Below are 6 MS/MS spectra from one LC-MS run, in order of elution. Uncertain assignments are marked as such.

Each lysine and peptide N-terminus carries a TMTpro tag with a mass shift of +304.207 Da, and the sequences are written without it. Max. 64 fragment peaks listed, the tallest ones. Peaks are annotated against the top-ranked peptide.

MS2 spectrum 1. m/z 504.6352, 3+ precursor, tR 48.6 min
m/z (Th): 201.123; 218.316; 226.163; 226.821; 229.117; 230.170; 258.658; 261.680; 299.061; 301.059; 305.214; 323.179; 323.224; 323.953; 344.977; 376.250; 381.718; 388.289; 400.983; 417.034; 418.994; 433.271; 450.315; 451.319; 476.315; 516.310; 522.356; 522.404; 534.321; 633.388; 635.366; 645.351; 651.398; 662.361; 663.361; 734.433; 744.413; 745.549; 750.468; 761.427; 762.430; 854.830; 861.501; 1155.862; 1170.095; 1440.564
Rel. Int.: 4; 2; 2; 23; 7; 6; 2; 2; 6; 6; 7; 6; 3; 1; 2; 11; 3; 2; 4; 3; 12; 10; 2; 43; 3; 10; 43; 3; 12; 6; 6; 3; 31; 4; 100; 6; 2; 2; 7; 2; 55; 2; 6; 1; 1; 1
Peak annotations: int(EV-CO) (201.12), y1++ (226.16), int(EV) (229.12), y2++ (261.68), cleaved tag (305.21), b1 (376.25), b2 (433.27), y1 (451.32), b3-H2O (516.31), y2 (522.36), b3 (534.32), y3-H2O (633.39), a4 (635.37), b4-H2O (645.35), y3 (651.40), b4 (663.36), a5 (734.43), b5-H2O (744.41), y4 (750.47), b5 (762.43), b6 (861.50)
Candidates, best first:
* AGTEVVEAK	high
Calculated monoisotopic mass: 1510.8852 Da; Share of listed intensity explained: 78%; Cleavage: one end was not made by the enzyme

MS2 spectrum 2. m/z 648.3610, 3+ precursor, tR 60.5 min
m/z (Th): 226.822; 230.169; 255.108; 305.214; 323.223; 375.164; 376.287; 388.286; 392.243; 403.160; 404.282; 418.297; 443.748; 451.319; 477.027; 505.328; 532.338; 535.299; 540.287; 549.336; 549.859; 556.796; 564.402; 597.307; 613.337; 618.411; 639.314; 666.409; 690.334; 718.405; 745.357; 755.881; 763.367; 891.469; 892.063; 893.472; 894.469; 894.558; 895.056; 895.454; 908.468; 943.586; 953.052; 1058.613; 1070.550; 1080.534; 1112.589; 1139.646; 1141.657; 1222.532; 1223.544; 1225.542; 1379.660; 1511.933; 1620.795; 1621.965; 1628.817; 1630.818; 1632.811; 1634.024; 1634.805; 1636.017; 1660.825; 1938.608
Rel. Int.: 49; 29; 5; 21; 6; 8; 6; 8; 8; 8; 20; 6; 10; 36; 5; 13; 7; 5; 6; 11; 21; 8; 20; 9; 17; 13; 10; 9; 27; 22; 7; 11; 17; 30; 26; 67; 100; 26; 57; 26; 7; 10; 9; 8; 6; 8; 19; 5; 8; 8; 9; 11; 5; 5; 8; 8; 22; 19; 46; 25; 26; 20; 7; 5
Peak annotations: cleaved tag (305.21), a1 (376.29), b1 (404.28), y1 (451.32), b2 (532.34), y7++ (556.80), y2 (564.40), y8++ (613.34), b4 (718.41), y7 (1112.59), b10 (1379.66)
Candidates, best first:
* VQGEIPENADLK with a sodium ion in place of a proton (+21.982 Da); the site is not settled	low

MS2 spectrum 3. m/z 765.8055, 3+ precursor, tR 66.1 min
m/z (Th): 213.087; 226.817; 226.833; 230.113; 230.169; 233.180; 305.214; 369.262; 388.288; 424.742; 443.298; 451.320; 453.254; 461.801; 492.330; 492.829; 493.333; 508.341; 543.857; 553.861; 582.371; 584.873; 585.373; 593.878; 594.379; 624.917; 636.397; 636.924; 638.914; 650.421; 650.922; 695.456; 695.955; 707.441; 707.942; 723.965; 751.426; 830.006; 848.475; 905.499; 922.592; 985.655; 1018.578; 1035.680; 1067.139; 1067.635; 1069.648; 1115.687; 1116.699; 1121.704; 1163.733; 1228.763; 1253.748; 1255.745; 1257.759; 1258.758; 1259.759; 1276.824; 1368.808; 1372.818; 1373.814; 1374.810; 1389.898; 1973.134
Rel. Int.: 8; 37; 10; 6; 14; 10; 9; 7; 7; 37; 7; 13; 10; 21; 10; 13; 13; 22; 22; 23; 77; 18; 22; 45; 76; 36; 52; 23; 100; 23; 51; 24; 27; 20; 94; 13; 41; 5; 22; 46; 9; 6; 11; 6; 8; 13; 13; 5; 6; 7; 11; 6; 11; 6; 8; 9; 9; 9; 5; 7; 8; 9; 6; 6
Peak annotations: int(PN[Deamidated]) (213.09), cleaved tag (305.21), b1++ (369.26), y6++ (424.74), y1 (451.32), y7++ (453.25), b3++ (461.80), y2 (508.34), b5++ (553.86), b6++ (582.37), y4 (636.40), b7++ (638.91), b8++ (695.46), b8++ isotope (695.96), b9++ (723.97), y5 (751.43), b11++ (830.01), y6 (848.48), y7 (905.50), b3 (922.59), y8 (1018.58), b4 (1035.68), b6 (1163.73), b7 (1276.82), y12 (1372.82), y12 isotope (1373.81), y12 2nd isotope (1374.81), b8 (1389.90)
Candidates, best first:
* KGQLAGLIGPN[Deamidated]GAGK at M+1	fairly high
Calculated monoisotopic mass: 2293.3940 Da; Share of listed intensity explained: 48%; Species: Bdellovibrio bacteriovorus

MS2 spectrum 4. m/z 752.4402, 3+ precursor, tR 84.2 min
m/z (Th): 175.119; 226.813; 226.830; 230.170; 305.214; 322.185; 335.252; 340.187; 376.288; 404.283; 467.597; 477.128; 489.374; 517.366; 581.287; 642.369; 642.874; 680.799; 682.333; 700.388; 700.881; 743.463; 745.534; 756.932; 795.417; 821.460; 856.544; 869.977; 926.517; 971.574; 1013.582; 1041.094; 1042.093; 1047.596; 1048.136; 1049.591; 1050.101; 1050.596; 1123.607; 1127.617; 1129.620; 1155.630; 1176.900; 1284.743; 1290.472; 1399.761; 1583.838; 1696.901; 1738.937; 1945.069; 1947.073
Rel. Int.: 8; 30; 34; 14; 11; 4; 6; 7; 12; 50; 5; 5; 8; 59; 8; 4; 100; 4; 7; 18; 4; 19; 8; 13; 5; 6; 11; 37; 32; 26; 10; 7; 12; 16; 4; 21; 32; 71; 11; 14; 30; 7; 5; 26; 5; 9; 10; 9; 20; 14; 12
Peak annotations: y1 (175.12), cleaved tag (305.21), y2 (322.19), int(LPE) (340.19), a1 (376.29), b1 (404.28), a2 (489.37), b2 (517.37), y5 (581.29), y9++ (642.87), y6 (682.33), y10++ (700.39), b4 (743.46), y11++ (756.93), y7 (795.42), y12++ (821.46), b5 (856.54), y13++ (869.98), y14++ (926.52), b6 (971.57), b14++ (1041.09), y9 (1284.74), y10 (1399.76), y13 (1738.94)
Candidates, best first:
* VLPELN[Deamidated]GKLTGMAFR	high
Calculated monoisotopic mass: 2254.3005 Da; Share of listed intensity explained: 56%

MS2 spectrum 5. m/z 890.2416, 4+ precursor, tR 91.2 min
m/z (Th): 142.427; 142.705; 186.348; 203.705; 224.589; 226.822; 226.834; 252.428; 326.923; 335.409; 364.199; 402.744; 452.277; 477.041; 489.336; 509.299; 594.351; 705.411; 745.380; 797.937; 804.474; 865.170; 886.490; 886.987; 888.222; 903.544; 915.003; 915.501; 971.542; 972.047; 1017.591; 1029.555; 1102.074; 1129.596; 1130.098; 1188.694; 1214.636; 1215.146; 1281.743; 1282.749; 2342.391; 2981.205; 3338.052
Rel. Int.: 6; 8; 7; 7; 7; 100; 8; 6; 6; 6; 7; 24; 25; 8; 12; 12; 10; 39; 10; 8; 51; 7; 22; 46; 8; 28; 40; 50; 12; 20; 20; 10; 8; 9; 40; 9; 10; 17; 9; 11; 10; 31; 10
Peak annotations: b2 (489.34), b4 (705.41), b5 (804.47), y12++ (886.49), y12++ isotope (886.99), b6 (903.54), y13++ (915.00), y13++ isotope (915.50), y14++ (971.54), y14++ isotope (972.05), b7 (1017.59), y18++ (1129.60), y20++ (1214.64), y20++ isotope (1215.15), y8 (1281.74), y8 isotope (1282.75)
Candidates, best first:
* AITDVVNIGIGGSDLGPYMVTEALRPYK	low
* AITDVVNIGIGGSDLGPFM[Oxidation]VTEALRPYK	very low

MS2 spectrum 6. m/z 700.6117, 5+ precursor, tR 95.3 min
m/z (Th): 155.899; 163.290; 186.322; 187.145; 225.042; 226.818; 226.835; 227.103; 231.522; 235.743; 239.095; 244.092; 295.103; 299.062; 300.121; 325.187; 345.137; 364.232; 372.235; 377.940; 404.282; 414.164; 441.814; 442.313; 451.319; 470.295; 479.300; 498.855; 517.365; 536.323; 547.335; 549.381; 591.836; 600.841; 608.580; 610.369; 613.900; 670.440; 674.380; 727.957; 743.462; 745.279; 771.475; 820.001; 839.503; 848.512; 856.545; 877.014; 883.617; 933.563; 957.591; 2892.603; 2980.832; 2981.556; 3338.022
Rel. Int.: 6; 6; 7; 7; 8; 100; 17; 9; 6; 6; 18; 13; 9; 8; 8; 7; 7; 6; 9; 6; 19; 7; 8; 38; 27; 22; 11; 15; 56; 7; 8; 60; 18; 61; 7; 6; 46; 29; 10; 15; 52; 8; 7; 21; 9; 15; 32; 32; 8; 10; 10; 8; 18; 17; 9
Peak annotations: int(PE) (227.10), int(NE) (244.09), int(PSD) (300.12), int(LGGP) (325.19), int(TNE) (345.14), b1 (404.28), y2++ (442.31), y1 (451.32), y3++ (498.86), b2 (517.37), y4++ (549.38), y5++ (613.90), y6++ (670.44), y7++ (727.96), b4 (743.46), y8++ (771.48), y9++ (820.00), y10-H2O++ (839.50), y10++ (848.51), b5 (856.55), y11++ (877.01), y2 (883.62), y12++ (933.56), b6 (957.59)
Candidates, best first:
* VLPELTNEFLATLGGPSDLETLKK at M+1	high
Calculated monoisotopic mass: 3497.0214 Da; Share of listed intensity explained: 55%; Species: Bdellovibrio bacteriovorus

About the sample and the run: Protein cleavage by trypsin. The experiment used Orbitrap Fusion Lumos as its mass spectrometer.